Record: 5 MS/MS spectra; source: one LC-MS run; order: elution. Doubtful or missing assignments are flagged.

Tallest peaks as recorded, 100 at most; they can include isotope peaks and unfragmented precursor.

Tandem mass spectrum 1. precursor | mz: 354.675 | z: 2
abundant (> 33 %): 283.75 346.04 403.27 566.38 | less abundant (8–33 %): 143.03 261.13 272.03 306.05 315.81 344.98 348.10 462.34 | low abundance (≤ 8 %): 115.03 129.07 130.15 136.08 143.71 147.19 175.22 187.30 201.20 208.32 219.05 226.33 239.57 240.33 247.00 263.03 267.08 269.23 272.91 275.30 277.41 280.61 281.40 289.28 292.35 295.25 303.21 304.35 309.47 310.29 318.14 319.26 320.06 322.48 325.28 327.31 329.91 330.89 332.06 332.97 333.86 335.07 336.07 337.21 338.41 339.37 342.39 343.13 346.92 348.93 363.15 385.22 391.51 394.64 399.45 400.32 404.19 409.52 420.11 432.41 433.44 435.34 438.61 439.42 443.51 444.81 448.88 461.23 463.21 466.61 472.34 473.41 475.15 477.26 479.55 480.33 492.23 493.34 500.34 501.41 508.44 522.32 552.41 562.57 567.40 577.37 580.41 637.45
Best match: AAYGGGGR (0.95)
Modifications: none; Elemental formula: C29H45N11O10; Monoisotopic mass: 707.3351 Da; Bonds covered: 5 of 7; Order not fixed by the main ion series: none
Fragment matches:
* 115.03 = a2
* 136.08 = immonium Y
* 143.03 = b2
* 175.22 = y1
* 272.03 = y3-NH3
* 283.75 = y6 2+
* 289.28 = y3
* 306.05 = b3
* 363.15 = b4
* 403.27 = y5
* 404.19 = y5 M+1
* 420.11 = b5
* 566.38 = y6
* 567.40 = y6 M+1

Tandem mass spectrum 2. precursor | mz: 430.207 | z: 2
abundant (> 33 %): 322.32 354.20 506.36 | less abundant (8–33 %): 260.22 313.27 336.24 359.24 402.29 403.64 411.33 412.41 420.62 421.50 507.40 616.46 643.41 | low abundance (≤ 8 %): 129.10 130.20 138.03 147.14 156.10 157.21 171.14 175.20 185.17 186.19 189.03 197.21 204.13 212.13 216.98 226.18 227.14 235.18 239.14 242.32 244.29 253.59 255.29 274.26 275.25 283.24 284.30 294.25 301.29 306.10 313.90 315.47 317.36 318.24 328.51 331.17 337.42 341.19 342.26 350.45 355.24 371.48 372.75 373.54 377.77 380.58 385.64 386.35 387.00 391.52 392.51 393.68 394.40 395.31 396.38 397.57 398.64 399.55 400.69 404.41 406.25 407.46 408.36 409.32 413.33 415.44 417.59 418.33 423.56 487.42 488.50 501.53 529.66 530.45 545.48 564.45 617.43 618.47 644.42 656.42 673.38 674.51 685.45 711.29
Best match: SEHPSFR (0.75)
Fragment matches:
* 157.21 = y1-H2O
* 175.20 = y1
* 313.27 = y5-H2O 2+
* 322.32 = y2
* 336.24 = b3-H2O
* 354.20 = b3
* 355.24 = b3 M+1
* 409.32 = y3
* 421.50 = prec-H2O 2+
* 506.36 = y4
* 507.40 = y4 M+1
* 643.41 = y5
* 644.42 = y5 M+1

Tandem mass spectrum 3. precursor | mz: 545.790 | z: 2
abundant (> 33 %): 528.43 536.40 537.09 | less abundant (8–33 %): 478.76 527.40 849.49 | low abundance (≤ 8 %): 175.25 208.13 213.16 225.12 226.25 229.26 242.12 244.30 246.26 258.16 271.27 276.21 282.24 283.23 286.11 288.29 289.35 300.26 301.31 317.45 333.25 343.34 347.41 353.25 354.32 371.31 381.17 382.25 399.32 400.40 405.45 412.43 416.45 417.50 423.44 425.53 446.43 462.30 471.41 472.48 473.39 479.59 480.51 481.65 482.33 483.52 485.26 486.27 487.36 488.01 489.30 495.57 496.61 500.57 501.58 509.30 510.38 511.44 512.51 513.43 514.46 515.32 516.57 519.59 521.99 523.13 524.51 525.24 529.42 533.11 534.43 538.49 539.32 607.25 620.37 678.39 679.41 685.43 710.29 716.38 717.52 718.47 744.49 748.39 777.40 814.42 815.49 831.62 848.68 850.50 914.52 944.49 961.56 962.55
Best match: LQTQASDTVK (0.85)
Modifications: none; Elemental formula: C45H79N13O18; Monoisotopic mass: 1089.5666 Da; Bonds covered: 3 of 9; Order not fixed by the main ion series: L1-Q2, A5-K10
Fragment matches:
* 225.12 = b2-NH3
* 242.12 = b2
* 343.34 = b3
* 537.09 = prec-H2O 2+
* 620.37 = y6
* 716.38 = a7
* 748.39 = y7
* 849.49 = y8
* 850.50 = y8 M+1

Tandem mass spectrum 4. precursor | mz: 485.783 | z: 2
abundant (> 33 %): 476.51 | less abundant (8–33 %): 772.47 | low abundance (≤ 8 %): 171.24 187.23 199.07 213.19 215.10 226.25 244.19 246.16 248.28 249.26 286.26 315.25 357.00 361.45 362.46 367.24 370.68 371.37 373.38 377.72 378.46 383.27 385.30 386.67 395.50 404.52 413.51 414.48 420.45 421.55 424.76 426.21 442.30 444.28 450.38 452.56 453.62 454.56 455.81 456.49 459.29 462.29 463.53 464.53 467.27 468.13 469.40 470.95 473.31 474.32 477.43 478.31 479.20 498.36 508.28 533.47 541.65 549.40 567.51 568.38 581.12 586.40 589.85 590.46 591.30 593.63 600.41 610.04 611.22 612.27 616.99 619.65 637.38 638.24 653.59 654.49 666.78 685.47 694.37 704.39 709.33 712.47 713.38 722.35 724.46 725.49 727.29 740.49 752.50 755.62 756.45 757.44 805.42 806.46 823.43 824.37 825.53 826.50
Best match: VVSVLNDPK (0.75)
Fragment matches:
* 199.07 = b2
* 473.31 = y4
* 474.32 = y4 M+1
* 476.51 = prec-H2O 2+
* 586.40 = y5
* 772.47 = y7

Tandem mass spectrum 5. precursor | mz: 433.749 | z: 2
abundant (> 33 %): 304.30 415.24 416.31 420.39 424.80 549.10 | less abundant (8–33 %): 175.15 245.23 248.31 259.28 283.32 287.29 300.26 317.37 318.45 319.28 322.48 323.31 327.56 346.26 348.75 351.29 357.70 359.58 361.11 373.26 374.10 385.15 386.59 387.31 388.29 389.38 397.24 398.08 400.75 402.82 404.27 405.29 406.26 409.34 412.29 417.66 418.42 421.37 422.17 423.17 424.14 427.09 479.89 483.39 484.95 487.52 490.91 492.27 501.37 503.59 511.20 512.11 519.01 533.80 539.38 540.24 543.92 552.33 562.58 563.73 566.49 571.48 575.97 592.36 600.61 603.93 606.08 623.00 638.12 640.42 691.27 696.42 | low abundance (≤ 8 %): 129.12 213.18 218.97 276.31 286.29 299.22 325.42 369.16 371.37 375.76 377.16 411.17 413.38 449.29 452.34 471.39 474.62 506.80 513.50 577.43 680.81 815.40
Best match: no confident match

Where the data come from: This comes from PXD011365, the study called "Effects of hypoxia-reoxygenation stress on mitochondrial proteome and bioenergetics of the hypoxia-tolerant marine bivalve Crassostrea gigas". The analysed material came from Magallana gigas. The proteins underwent trypsin digestion. Fragmentation used: CID. Fragment m/z values are accurate only to about 0.5.